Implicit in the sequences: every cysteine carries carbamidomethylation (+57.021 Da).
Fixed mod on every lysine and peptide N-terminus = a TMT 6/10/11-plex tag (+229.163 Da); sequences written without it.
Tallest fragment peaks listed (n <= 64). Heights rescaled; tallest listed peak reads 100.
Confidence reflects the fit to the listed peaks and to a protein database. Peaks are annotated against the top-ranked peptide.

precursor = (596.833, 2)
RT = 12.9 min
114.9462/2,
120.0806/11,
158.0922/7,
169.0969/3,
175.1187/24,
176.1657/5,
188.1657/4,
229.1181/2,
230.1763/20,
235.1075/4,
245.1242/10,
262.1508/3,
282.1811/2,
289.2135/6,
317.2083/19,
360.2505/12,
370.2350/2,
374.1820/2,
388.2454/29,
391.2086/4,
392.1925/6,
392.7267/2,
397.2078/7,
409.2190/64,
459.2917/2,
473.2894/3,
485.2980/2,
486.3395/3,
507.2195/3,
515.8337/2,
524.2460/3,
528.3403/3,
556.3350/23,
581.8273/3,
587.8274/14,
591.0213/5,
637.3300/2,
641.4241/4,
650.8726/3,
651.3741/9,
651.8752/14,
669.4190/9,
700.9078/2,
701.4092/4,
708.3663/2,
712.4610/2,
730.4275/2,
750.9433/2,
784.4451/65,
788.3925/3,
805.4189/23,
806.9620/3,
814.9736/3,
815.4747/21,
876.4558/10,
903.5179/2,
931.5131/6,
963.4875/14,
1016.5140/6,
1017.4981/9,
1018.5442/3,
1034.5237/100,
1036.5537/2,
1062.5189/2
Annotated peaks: y1 +R = 175.1187; y2 +S = 262.1508; y3 +F = 409.2190; y4 +D = 524.2460; y5 +L = 637.3300; y6 +A = 708.3663; y7 +P = 805.4189; y8 +A = 876.4558; b1 +S = 317.2083; b2 +A = 388.2454; b3 +P = 485.2980; b4 +A = 556.3350; b5 +L = 669.4190; b6 +D = 784.4451; b7 +F = 931.5131; b8 +S = 1018.5442; y1-NH3 = 158.0922; y2-NH3 = 245.1242; y3-H2O = 391.2086; y3-NH3 = 392.1925; y4-NH3 = 507.2195; y7-NH3 = 788.3925; b2-H2O = 370.2350; a2 = 360.2505; a5 = 641.4241; a7 = 903.5179; prec-H2O++ = 587.8274; int AP = 169.0969; int LD = 229.1181; int FS = 235.1075; int PAL = 282.1811; int PALD = 397.2078; imm. F = 120.0806
Peptide candidates: {"SAPALDFSR": "99%"}
Modifications: only the fixed ones; Formula: C50[13C]4H86N13[15N]O16; Monoisotopic mass: 1191.6451 Da; Explained intensity: 59%; Protein match: D-tagatose-1,6-bisphosphate aldolase subunit GatY (gatY, Q8X4R2); Location: 185-193; Observed mass: 1191.651 Da; Termini: one end was not made by the enzyme

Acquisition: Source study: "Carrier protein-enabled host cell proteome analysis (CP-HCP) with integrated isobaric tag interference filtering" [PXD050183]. The sample was sourced from Escherichia coli. Cleaved with trypsin. The spectra come from Orbitrap Fusion, and fragmentation was by HCD.